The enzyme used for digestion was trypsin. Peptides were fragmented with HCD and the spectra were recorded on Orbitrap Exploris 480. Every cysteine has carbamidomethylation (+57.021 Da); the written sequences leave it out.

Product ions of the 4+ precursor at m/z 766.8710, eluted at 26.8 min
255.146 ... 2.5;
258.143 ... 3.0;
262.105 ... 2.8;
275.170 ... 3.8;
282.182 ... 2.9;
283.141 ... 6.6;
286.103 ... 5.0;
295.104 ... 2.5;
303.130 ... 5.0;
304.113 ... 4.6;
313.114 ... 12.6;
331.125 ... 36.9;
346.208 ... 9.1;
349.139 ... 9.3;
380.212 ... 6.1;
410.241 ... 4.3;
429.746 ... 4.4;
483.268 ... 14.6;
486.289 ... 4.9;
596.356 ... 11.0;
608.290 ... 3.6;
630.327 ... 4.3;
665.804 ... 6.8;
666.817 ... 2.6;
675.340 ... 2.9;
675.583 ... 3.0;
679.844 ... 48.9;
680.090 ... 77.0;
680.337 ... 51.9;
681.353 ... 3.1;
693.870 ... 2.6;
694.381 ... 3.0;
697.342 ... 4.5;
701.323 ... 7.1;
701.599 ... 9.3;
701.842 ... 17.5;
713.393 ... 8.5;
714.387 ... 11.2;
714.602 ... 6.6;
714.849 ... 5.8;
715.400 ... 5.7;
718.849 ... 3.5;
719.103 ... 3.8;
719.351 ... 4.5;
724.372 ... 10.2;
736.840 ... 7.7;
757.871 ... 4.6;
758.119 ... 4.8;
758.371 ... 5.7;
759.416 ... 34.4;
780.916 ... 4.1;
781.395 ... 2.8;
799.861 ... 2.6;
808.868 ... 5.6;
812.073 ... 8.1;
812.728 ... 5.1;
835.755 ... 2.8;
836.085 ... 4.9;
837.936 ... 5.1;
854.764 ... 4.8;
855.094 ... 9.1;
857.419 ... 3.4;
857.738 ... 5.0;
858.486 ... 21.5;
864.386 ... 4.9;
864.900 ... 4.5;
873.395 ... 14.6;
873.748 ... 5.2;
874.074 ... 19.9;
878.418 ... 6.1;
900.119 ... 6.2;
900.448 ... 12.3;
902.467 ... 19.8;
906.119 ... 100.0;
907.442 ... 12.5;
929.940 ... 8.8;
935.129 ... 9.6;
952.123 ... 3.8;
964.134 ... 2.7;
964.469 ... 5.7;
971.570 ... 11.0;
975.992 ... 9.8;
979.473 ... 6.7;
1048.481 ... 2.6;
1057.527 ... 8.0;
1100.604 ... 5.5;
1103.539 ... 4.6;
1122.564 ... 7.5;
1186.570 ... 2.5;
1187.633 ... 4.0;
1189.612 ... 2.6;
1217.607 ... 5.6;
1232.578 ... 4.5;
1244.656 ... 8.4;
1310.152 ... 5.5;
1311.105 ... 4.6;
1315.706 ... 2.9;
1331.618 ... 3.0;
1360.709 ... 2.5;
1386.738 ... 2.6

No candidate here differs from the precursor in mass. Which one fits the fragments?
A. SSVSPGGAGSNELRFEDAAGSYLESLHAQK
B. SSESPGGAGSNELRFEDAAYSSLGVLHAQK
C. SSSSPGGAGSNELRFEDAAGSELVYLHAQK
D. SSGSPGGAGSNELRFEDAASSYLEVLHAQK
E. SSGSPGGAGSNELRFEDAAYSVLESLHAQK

Option: C; peptide: SSSSPGGAGSNELRFEDAAGSELVYLHAQK. How many b and y ions match? 5 for A, 6 for B, 26 for C, 8 for D and 6 for E.

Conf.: secure
Interpreted peaks: 258.143: y2-NH3 | 262.105: b3 | 275.170: y2 | 283.141: int PGGA | 331.125: b4-H2O | 346.208: y3 | 349.139: b4 | 380.212: y6++ | 429.746: y7++ | 483.268: y4 | 486.289: y8++ | 596.356: y5 | 693.870: y13++ | 701.599: y27++++ | 759.416: y6 | 812.073: y22+++ | 835.755: y23+++ | 836.085: y23+++ M+1 | 854.764: y24+++ | 855.094: y24+++ M+1 | 858.486: y7 | 906.119: y26+++ | 935.129: y27+++ | 964.134: y28+++ | 964.469: y28+++ M+1 | 971.570: y8 | 1100.604: y9 | 1187.633: y10 | 1217.607: y22++ | 1244.656: y11 | 1310.152: y25++ | 1315.706: y12 | 1386.738: y13